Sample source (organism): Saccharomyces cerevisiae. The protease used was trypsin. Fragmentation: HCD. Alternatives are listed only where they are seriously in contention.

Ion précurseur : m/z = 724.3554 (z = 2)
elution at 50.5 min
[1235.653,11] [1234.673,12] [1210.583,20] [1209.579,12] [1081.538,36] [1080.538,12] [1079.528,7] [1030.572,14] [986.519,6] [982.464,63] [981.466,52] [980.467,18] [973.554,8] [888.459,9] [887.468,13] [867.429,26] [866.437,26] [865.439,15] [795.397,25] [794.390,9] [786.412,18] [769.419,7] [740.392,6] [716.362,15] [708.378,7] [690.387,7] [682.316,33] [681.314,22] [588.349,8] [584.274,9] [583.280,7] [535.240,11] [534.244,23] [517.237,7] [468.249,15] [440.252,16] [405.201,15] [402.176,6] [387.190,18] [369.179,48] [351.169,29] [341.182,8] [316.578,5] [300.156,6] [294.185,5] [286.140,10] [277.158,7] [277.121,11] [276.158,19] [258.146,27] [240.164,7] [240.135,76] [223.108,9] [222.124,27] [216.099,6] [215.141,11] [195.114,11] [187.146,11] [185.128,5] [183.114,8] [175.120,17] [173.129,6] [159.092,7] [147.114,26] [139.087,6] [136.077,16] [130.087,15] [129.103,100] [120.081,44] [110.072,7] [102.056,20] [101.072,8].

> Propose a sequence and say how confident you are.
[Gln->pyro-Glu]-QKEVDALFEEEK 99%

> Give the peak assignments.
- 129.103: y1-H2O
- 240.135: b2
- 369.179: b3
- 120.081: immonium F
- 351.169: b3-H2O
- 258.146: y2-H2O
- 222.124: b2-H2O
- 147.114: y1
- 534.244: y4
- 681.314: y5
- 102.056: immonium E
- 276.158: y2
- 387.190: y3-H2O
- 980.467: y8
- 440.252: a4
- 468.249: b4
- 865.439: y7
- 405.201: y3
- 130.087: y1-NH3
- 286.140: int. VDA
- 794.390: y6
- 223.108: b2-NH3
- 101.072: immonium Q
- 341.182: a3
- 583.280: b5
- 1079.528: y9
- 300.156: int. DAL

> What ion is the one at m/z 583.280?
At m/z 583.280 the ion is b5, which denotes the first 5 residues (QKEVD), charge 1+.